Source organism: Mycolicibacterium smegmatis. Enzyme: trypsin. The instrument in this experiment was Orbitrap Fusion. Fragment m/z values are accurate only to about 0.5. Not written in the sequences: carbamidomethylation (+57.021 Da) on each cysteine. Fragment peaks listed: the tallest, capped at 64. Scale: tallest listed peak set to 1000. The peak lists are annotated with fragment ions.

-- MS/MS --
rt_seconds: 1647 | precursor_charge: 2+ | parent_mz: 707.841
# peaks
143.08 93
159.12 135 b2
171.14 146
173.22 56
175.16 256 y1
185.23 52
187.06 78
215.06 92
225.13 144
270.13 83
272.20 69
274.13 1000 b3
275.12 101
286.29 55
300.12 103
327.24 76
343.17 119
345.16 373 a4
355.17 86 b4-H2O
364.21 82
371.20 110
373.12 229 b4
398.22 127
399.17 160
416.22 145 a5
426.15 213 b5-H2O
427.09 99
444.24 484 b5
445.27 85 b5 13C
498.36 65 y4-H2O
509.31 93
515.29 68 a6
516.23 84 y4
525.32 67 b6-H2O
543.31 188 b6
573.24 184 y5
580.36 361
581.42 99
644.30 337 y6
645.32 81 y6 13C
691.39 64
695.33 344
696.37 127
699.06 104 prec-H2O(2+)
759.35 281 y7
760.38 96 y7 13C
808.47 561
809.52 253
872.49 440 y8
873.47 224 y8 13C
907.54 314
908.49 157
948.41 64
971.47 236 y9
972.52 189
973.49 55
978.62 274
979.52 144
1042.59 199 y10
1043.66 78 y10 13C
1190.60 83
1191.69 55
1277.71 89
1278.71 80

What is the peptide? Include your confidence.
{"TGDVAVIDAGGM(ox)HR": 0.99}

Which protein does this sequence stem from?
Acyl-CoA synthase (MSMEG_5114, A0R2H4), residues 353 to 366.

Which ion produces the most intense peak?
m/z 274.13 is identified as b3, representing the first 3 residues (TGD), charge 1+.

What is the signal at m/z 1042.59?
The ion at m/z 1042.59 is y10, corresponding to the last 10 residues (AVIDAGGMHR), charge 1+.